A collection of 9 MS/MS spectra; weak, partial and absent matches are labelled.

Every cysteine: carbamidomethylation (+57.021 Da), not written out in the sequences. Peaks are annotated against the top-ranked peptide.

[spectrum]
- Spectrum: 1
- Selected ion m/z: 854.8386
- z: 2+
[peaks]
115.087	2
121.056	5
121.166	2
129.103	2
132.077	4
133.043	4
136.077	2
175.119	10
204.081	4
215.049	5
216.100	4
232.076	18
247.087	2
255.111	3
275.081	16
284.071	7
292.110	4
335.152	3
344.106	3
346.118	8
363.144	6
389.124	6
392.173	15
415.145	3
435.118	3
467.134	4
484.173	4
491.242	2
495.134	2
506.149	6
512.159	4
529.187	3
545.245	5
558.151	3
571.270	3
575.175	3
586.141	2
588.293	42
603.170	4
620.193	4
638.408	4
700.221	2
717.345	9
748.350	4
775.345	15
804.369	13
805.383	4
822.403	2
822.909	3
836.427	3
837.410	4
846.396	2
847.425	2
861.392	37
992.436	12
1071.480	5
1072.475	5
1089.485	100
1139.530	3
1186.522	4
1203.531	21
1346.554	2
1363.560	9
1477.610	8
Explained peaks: 1089.485 is y10, 588.293 is y5, 861.392 is y8, 1203.531 is y11, 232.076 is b2, 275.081 is int. CN, 392.173 is y3, 804.369 is y7, 992.436 is y9, 175.119 is y1, 1363.560 is y12, 717.345 is y6, 1477.610 is y13, 346.118 is b3, 389.124 is int. NCN, 506.149 is b4, 1072.475 is y10-H2O isotope, 545.245 is y10 2+, 1071.480 is y10-H2O, 603.170 is b5-NH3, 204.081 is a2, 620.193 is b5, 133.043 is C(cam) immonium, 571.270 is y5-NH3, 335.152 is y2, 700.221 is b6-NH3, 491.242 is y4, 247.087 is int. CN-CO
Best candidate: ACNCNPMGSEPVGCR
Match probability: 0.99

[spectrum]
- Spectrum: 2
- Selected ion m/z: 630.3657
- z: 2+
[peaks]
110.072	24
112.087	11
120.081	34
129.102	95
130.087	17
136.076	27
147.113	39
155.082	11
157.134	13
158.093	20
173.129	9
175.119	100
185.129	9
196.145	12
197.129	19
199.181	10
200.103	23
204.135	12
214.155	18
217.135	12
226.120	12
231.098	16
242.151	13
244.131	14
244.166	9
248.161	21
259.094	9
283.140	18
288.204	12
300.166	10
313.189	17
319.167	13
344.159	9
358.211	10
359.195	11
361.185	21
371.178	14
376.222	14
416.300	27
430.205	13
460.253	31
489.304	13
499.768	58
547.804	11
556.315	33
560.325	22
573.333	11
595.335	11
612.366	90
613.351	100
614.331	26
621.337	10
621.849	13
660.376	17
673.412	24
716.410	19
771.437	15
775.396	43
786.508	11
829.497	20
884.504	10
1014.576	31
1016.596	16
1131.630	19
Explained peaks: 129.102 is y1-H2O, 147.113 is y1, 673.412 is y6, 248.161 is y2, 1131.630 is y10, 130.087 is y1-NH3, 1016.596 is y9, 771.437 is b7, 244.131 is b2, 376.222 is y3, 621.849 is prec-NH3 2+, 489.304 is y4, 226.120 is b2-H2O, 359.195 is y3-NH3, 786.508 is y7, 884.504 is b8, 358.211 is y3-H2O
Best candidate: KDTELLALQTK
Match probability: 0.99

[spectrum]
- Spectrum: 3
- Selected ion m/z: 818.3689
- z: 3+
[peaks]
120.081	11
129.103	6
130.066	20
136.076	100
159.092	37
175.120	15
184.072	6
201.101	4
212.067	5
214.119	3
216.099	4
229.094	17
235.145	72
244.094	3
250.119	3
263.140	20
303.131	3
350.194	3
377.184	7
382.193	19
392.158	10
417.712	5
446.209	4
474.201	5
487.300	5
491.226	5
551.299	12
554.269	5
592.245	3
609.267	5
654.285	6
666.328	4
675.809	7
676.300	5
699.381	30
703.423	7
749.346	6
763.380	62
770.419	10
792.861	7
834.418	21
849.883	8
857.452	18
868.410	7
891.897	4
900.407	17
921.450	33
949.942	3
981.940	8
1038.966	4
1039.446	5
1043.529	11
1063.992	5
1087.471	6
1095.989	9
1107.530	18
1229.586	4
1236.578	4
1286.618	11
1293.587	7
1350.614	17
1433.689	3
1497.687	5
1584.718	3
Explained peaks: 136.076 is Y immonium, 235.145 is a2, 763.380 is y6, 159.092 is W immonium, 921.450 is y8, 699.381 is y6-CH4SO, 834.418 is y7, 263.140 is b2, 382.193 is y6 2+, 857.452 is y8-CH4SO, 1107.530 is y9, 900.407 is y16 2+, 229.094 is int. NN, 1350.614 is y12, 175.120 is y1, 551.299 is y4, 1286.618 is y12-CH4SO, 1043.529 is y9-CH4SO, 120.081 is F immonium, 770.419 is y7-CH4SO, 392.158 is int. NNY, 1095.989 is y19 2+, 981.940 is y17 2+, 849.883 is y15 2+, 377.184 is b3, 792.861 is y14 2+, 868.410 is y16-CH4SO 2+, 675.809 is y12 2+, 1293.587 is y11, 749.346 is y13 2+, 654.285 is b5, 1087.471 is y19-NH3 2+, 487.300 is y4-CH4SO, 1497.687 is y13, 491.226 is b4, 474.201 is b4-NH3, 417.712 is y7 2+, 554.269 is y9 2+, 216.099 is int. TN, 666.328 is y5, 1236.578 is y10, 201.101 is int. NN-CO, 891.897 is y16-NH3 2+, 1038.966 is y18 2+, 949.942 is y17-CH4SO 2+, 1433.689 is y13-CH4SO, 244.094 is int. GGE, 1584.718 is y14, 214.119 is int. VN, 303.131 is int. TNS, 350.194 is y6-CH4SO 2+
Best candidate: YVNNYTNSFGGEWSAPDTM[Oxidation]KR
Match probability: 0.99

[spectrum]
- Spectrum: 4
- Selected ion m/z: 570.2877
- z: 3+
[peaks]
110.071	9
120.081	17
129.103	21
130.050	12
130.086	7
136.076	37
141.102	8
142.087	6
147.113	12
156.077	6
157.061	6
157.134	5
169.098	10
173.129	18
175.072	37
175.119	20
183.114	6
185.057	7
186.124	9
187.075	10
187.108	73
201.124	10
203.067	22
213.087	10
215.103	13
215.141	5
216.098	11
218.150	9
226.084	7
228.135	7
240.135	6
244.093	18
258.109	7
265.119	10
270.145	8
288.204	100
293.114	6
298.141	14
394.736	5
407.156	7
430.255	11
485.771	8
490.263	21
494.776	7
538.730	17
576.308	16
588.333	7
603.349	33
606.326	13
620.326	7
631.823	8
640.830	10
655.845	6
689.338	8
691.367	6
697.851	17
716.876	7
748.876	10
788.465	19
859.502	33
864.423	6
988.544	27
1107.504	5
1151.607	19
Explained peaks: 129.103 is y1-H2O, 120.081 is F immonium, 606.326 is y5, 147.113 is y1, 130.086 is y1-NH3, 215.141 is a2
Best candidate: LEM[Oxidation]SSLPDLTPTFNK
Match probability: 0.60

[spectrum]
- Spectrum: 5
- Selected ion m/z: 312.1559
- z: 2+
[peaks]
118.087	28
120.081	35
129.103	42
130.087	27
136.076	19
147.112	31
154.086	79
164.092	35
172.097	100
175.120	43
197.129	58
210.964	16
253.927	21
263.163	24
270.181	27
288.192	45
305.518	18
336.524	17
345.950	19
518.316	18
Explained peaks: none
Best candidate: unknown

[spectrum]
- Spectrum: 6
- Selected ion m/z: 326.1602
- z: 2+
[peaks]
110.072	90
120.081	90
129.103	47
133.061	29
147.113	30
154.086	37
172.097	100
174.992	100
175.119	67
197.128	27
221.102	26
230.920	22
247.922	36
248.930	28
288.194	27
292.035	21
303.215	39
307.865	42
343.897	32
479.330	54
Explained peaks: none
Best candidate: not identified

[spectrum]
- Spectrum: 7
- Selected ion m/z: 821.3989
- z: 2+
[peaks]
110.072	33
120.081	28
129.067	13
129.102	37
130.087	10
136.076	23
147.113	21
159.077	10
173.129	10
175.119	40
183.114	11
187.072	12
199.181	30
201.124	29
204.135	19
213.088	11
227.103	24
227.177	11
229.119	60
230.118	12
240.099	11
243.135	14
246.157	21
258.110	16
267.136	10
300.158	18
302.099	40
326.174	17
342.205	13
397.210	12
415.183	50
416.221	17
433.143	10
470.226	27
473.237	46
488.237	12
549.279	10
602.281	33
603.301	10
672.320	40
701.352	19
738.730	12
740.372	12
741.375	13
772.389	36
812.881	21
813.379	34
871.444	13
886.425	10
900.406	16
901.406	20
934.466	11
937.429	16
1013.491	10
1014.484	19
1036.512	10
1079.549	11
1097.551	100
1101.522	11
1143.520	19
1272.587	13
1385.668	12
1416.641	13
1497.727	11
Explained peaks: 672.320 is y6, 129.102 is y1-H2O, 813.379 is prec-NH3 2+ isotope, 199.181 is a2, 470.226 is y4-H2O, 147.113 is y1, 812.881 is prec-NH3 2+, 342.205 is b3, 488.237 is y4, 227.177 is b2, 886.425 is y8, 130.087 is y1-NH3
Best candidate: LLDAEDVDVPSPDEK
Match probability: 0.80

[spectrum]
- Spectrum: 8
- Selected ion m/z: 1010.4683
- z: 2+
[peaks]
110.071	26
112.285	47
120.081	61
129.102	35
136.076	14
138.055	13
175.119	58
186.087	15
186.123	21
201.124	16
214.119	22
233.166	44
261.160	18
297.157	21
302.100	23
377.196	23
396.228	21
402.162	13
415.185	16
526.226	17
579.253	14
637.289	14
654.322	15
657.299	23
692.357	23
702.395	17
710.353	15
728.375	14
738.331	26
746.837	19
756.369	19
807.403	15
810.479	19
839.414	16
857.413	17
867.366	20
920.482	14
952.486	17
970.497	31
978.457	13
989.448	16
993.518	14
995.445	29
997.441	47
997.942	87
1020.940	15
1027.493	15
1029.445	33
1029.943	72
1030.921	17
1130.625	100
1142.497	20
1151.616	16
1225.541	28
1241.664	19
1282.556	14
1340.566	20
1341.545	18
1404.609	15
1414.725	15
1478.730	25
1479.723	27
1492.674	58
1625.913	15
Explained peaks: none
Best candidate: unidentified

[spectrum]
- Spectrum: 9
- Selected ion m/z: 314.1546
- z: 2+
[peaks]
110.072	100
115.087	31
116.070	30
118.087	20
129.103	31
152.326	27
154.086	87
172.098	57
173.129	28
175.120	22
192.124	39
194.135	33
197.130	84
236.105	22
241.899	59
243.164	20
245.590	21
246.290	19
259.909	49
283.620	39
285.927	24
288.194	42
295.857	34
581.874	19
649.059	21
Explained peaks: none
Best candidate: no confident match

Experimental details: The sample is from Homo sapiens. Recorded for this sample: material: integrin adhesion complexes from keratinocytes; time: 72 h culture; extract: DTBP-crosslinked integrin adhesion complex isolation, in-gel trypsin digestion. Cleaved with trypsin. The spectra were recorded on Q Exactive HF.